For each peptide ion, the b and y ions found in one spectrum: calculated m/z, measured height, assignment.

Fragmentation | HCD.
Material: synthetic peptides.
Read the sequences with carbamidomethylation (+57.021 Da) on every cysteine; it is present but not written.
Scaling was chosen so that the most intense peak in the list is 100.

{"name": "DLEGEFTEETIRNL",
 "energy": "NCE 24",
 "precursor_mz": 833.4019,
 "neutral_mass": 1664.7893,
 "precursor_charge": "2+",
 "data": [[132.1019, 10, "y_1"], [229.1183, 94, "b_2"], [246.1448, 30, "y_2"], [358.1609, 64, "b_3"], [402.2459, 82, "y_3"], [415.1823, 30, "b_4"], [515.3300, 33, "y_4"], [544.2249, 55, "b_5"], [561.7931, 5, "y_9++"], [616.3777, 50, "y_5"], [654.8251, 8, "y_11++"], [691.2933, 24, "b_6"], [710.8332, 27, "b_12++"], [719.3464, 38, "y_12++"], [745.4203, 56, "y_6"], [792.3410, 11, "b_7"], [874.4629, 62, "y_7"], [921.3836, 7, "b_8"], [975.5106, 94, "y_8"], [1050.4263, 8, "b_9"], [1122.5790, 100, "y_9"], [1151.4739, 8, "b_10"], [1251.6216, 18, "y_10"], [1308.6431, 44, "y_11"], [1420.6591, 11, "b_12"], [1437.6857, 8, "y_12"]]}

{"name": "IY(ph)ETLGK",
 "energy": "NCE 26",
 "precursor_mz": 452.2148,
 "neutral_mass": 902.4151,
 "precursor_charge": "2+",
 "data": [[147.1128, 14, "y_1"], [204.1343, 31, "y_2"], [317.2183, 11, "y_3"], [357.1210, 29, "b_2"], [418.2660, 13, "y_4"], [486.1636, 12, "b_3"], [547.3086, 37, "y_5"], [587.2112, 19, "b_4"], [700.2953, 2, "b_5"], [757.3168, 2, "b_6"], [790.3383, 100, "y_6"]]}

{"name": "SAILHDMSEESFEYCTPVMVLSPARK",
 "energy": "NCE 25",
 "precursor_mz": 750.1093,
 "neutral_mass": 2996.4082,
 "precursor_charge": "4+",
 "data": [[147.1128, 4, "y_1"], [159.0764, 15, "b_2"], [272.1605, 3, "b_3"], [428.2051, 1, "b_8++"], [453.5809, 3, "y_12+++"], [471.3038, 6, "y_4"], [492.7264, 7, "b_9++"], [507.9354, 8, "y_13+++"], [549.3286, 18, "y_10++"], [557.2477, 13, "b_10++"], [558.3358, 8, "y_5"], [599.8525, 21, "y_11++"], [599.9724, 14, "y_15+++"], [600.7637, 14, "b_11++"], [628.9831, 3, "y_16+++"], [637.3304, 1, "b_6"], [671.4199, 7, "y_6"], [674.2979, 8, "b_12++"], [679.8678, 52, "y_12++"], [738.8192, 11, "b_13++"], [761.3995, 100, "y_13++"], [768.3709, 8, "b_7"], [770.4883, 3, "y_7"], [825.9207, 76, "y_14++"], [855.4029, 7, "b_8"], [871.7309, 3, "y_22+++"], [899.4550, 31, "y_15++"], [901.5288, 1, "y_8"], [909.4256, 3, "y_23+++"], [942.9709, 24, "y_16++"], [947.1203, 3, "y_24+++"], [984.4455, 11, "b_9"], [1007.4922, 7, "y_17++"], [1072.0135, 1, "y_18++"], [1097.6499, 10, "y_10"], [1113.4882, 14, "b_10"], [1114.4708, 7, "b_19++"], [1198.6976, 3, "y_11"], [1200.5201, 14, "b_11"], [1476.6311, 4, "b_13"]]}

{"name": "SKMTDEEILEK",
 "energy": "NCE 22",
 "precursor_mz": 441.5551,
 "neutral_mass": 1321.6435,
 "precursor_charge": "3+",
 "data": [[147.1128, 25, "y_1"], [195.1234, 4, "y_3++"], [251.6654, 15, "y_4++"], [276.1554, 28, "y_2"], [282.1283, 25, "b_5++"], [316.1867, 5, "y_5++"], [346.6496, 21, "b_6++"], [389.2395, 100, "y_3"], [411.1709, 26, "b_7++"], [448.2224, 9, "b_4"], [467.7130, 9, "b_8++"], [502.3235, 89, "y_4"], [524.2550, 4, "b_9++"], [563.2494, 29, "b_5"], [631.3661, 50, "y_5"], [692.2920, 26, "b_6"], [760.4087, 22, "y_6"], [821.3345, 51, "b_7"], [934.4186, 8, "b_8"]]}